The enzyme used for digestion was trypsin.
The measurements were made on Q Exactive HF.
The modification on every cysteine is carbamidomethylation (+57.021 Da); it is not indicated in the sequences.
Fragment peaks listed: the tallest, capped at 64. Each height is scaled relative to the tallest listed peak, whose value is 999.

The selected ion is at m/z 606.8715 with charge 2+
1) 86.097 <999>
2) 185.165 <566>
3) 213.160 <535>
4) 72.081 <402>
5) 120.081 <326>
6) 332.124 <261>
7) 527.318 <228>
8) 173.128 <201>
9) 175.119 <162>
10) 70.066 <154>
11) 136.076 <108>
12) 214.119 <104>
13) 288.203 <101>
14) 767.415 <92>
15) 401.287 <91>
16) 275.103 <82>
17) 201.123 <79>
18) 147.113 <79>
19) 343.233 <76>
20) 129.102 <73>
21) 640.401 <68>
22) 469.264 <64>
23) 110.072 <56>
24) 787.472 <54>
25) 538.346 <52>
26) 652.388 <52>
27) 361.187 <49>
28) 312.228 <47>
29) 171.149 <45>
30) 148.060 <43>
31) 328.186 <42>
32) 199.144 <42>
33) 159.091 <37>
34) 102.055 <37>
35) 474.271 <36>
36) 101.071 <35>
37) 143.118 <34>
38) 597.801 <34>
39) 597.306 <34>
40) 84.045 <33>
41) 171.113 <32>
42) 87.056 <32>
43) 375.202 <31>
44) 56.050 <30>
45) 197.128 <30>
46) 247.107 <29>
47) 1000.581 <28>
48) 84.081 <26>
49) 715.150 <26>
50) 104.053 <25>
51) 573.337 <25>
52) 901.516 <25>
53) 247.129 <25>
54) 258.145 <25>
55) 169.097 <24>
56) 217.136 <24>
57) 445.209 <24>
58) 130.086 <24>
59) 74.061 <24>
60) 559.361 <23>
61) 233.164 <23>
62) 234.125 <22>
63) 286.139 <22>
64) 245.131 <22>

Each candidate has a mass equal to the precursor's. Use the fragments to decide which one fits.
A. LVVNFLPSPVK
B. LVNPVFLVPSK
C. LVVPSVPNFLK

A, peptide LVVNFLPSPVK.

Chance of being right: 99%
Annotated peaks: 86.097 Imm-L/I; 185.165 a2+; 213.160 b2+; 72.081 Imm-V; 120.081 Imm-F; 527.318 y5+; 70.066 Imm-P; 214.119 int. VN; 147.113 y1+; 343.233 y3+; 129.102 y1-H2O+; 640.401 y6+; 787.472 y7+; 361.187 int. VNF; 312.228 b3+; 171.149 int. VV-CO; 199.144 int. VV; 474.271 int. VNFL; 87.056 Imm-N; 375.202 int. NFL; 197.128 int. PV; 1000.581 y9+; 84.081 Imm-K-NH3; 573.337 b5+; 901.516 y8+; 130.086 y1-NH3+